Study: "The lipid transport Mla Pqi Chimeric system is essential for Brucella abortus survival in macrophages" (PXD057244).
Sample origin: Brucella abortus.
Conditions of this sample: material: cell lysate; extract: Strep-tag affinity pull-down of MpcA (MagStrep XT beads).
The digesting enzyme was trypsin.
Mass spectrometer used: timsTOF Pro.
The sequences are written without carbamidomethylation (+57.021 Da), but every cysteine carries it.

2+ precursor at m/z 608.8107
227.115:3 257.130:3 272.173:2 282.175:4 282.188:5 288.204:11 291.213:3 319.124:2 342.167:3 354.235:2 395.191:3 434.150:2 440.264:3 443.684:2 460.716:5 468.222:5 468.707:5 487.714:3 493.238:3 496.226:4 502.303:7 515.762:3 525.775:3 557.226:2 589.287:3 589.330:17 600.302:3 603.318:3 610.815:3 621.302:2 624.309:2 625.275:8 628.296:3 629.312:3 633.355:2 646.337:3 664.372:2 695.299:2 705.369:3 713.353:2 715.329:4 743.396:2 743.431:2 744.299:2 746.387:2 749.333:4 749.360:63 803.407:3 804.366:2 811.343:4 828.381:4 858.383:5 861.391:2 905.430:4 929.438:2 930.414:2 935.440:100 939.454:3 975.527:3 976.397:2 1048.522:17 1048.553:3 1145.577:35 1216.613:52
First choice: APIWCSVDLR
Confidence in the match: 99%
Other candidates: none close
Precursor error: -0.1 ppm; Cleavages seen: 7 of 9; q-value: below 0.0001; Source protein: 2-isopropylmalate synthase (leuA, Q57BV2); Location: 49-58; Taxon: Brucella abortus; Stretches of unproven order: V7-D8, L9-R10
Explained peaks: y2 = 288.204, internal WCS = 434.150, y7(2+) = 468.222, y4 = 502.303, y8-H2O(2+) = 515.762, y5 = 589.330, precursor-NH3(2+) = 600.302, b5 = 628.296, b6 = 715.329, y6 = 749.360, y7 = 935.440, y8 = 1048.522, y9 = 1145.577, precursor = 1216.613